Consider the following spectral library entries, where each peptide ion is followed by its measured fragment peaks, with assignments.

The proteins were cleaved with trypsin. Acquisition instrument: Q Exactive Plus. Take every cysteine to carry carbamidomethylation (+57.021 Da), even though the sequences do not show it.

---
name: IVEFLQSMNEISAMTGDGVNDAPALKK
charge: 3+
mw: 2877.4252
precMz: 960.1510
ions:
  199.107: 22
  204.086: 51
  213.159: 78  # b2
  227.102: 100
  229.118: 21  # internal VE
  244.092: 20  # internal NE
  249.121: 19  # internal EF-CO
  272.171: 30
  277.118: 22  # internal EF
  294.182: 21
  316.149: 34
  342.200: 72  # b3
  376.184: 12  # internal VEF
  395.191: 22
  453.196: 30
  489.270: 57  # b4
  520.274: 35
  556.382: 44  # y5
  602.358: 11  # b5
  627.416: 59  # y6
  754.321: 13
  856.483: 27  # y8
  1012.573: 35  # y10
  1047.501: 12
  1075.020: 46  # y21^2
  1121.532: 11
  1130.535: 52  # y22-NH3^2
  1139.042: 42  # y22^2
  1184.623: 28  # y12
  1191.555: 11  # b10
  1195.584: 20  # y23^2
  1196.092: 34  # y23^2 iso1
  1269.126: 11  # y24^2
  1269.627: 26  # y24^2 iso1
  1285.660: 41  # y13
  1333.642: 21  # y25^2
  1416.721: 34  # y14
  1487.752: 12  # y15
  1574.791: 41  # y16
  1575.774: 35  # b14-H2O
ID confidence: 0.99

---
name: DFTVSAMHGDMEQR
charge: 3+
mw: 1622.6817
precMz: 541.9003
ions:
  120.081: 25  # immonium F
  130.086: 4
  147.112: 7
  173.128: 16  # internal TV-CO
  175.086: 11
  175.119: 4  # y1
  201.123: 7  # internal TV
  217.097: 4
  223.155: 23
  235.107: 100  # a2
  251.149: 27
  260.197: 3
  263.102: 22  # b2
  303.177: 14  # y2
  346.138: 17  # b3-H2O
  364.149: 4  # b3
  373.283: 3
  404.212: 4
  436.686: 38  # y7^2
  448.869: 4
  484.686: 4
  502.205: 6  # y8^2
  533.805: 10
  537.724: 5  # y9^2
  563.264: 12  # y4
  572.233: 4  # y10-H2O^2
  581.240: 53  # y10^2
  630.776: 18  # y11^2
  681.296: 29  # y12^2
  694.333: 7
  735.309: 35  # y6
  807.415: 5
  825.430: 5
  834.474: 33
  872.360: 22  # y7
  947.553: 12
  1003.405: 11  # y8
  1161.465: 11  # y10
  1162.506: 4
ID confidence: 0.99

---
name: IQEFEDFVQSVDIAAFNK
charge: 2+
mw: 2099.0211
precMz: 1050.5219
ions:
  225.122: 26  # b2-NH3
  242.150: 100  # b2
  258.107: 24  # internal QE
  261.155: 34  # y2
  277.118: 21  # internal EF
  371.191: 65  # b3
  388.149: 15
  392.145: 14  # internal FED
  405.175: 17  # internal QEF
  408.223: 49  # y3
  479.260: 60  # y4
  503.176: 6
  518.260: 7  # b4
  521.188: 6  # internal EFED
  550.298: 56  # y5
  632.220: 12
  663.380: 34  # y6
  762.334: 16  # b6
  778.409: 42  # y7
  877.474: 18  # y8
  909.397: 17  # b7
  964.510: 62  # y9
  990.465: 14  # b8-H2O
  1008.469: 14  # b8
  1074.557: 13  # y10-H2O
  1075.536: 37  # y10-NH3
  1092.567: 56  # y10
  1191.640: 50  # y11
  1338.709: 31  # y12
  1339.696: 31
  1443.678: 6
  1444.696: 6
  1453.734: 43  # y13
  1582.765: 25  # y14
  1583.780: 29  # y14 iso1
  1729.831: 26  # y15
  1840.916: 7
  1841.868: 6  # y16-NH3
  1858.889: 25  # y16
  1859.893: 41  # y16 iso1
ID confidence: 0.99

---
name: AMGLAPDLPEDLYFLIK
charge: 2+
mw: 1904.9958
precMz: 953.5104
ions:
  138.055: 4
  147.113: 5  # y1
  171.112: 5  # internal GL
  175.090: 5  # a2
  203.085: 7  # b2
  211.143: 5  # internal LP
  213.086: 22  # internal PD
  242.150: 19  # internal GLA
  260.083: 4
  260.106: 38  # b3
  284.123: 5  # internal APD
  302.154: 5  # internal MGL
  313.186: 24
  326.170: 16  # internal PDL
  328.167: 4
  331.143: 18
  345.195: 29  # a4
  368.229: 6
  373.190: 21  # b4
  397.207: 5  # internal LAPD
  399.205: 13
  416.232: 26  # a5
  444.226: 17  # b5
  520.345: 5  # y4
  667.290: 6  # internal PDLPED
  683.425: 5
  731.882: 10
  732.397: 14
  796.501: 8  # y6
  878.426: 8
  943.027: 6
  991.515: 7
  1137.624: 57  # y9
  1250.687: 9  # y10
  1251.710: 6
  1462.779: 100  # y12
  1533.818: 17  # y13
ID confidence: 0.90

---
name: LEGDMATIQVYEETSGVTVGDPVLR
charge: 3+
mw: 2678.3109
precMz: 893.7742
ions:
  186.076: 6
  199.108: 5
  204.087: 6
  215.139: 10  # a2
  227.103: 8
  243.133: 9  # b2
  259.092: 6  # internal EE
  288.203: 4  # y2
  293.113: 8  # internal YE
  415.181: 8  # b4
  422.157: 7  # internal YEE
  484.324: 100  # y4
  505.192: 5
  571.258: 5
  588.260: 6
  599.350: 18  # y5
  617.260: 9  # b6
  641.306: 7
  649.274: 6
  656.372: 80  # y6
  700.297: 13  # b7-H2O
  718.305: 10  # b7
  755.442: 32  # y7
  763.375: 5
  813.376: 12  # b8-H2O
  831.390: 12  # b8
  856.488: 74  # y8
  948.436: 4
  955.557: 14  # y9
  959.448: 10  # b9
  1012.579: 33  # y10
  1035.495: 4
  1040.508: 8  # b10-H2O
  1058.517: 15  # b10
  1099.611: 15  # y11
  1200.664: 7  # y12
  1221.574: 4  # b11
  1329.699: 5  # y13
  1350.619: 4  # b12
  1458.752: 4  # y14
ID confidence: 0.99

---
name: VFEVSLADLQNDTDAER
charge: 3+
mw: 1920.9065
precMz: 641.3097
ions:
  173.128: 9  # internal SL-CO
  175.119: 17  # y1
  197.128: 18
  201.123: 27  # internal SL
  215.139: 21
  219.149: 50  # a2
  229.118: 11  # internal EV
  242.149: 13  # internal LQ
  247.144: 36  # b2
  276.065: 8
  277.118: 18  # internal FE
  375.198: 30  # y3
  376.186: 40  # b3
  387.186: 12  # internal SLAD
  465.700: 12  # y8-H2O^2
  475.256: 10  # b4
  490.225: 20  # y4
  558.292: 11
  573.317: 9
  591.273: 47  # y5
  629.852: 9
  657.361: 9  # b6-H2O
  675.369: 9  # b6
  676.363: 15
  703.388: 10
  706.298: 43  # y6
  783.400: 9
  791.388: 13
  803.315: 18  # y7-NH3
  820.341: 100  # y7
  840.914: 14
  861.432: 16  # b8
  904.470: 14
  931.375: 33  # y8-NH3
  948.401: 32  # y8
  1032.534: 10
  1061.480: 9  # y9
  1145.618: 9
  1176.511: 15  # y10
  1247.550: 10  # y11
ID confidence: 0.99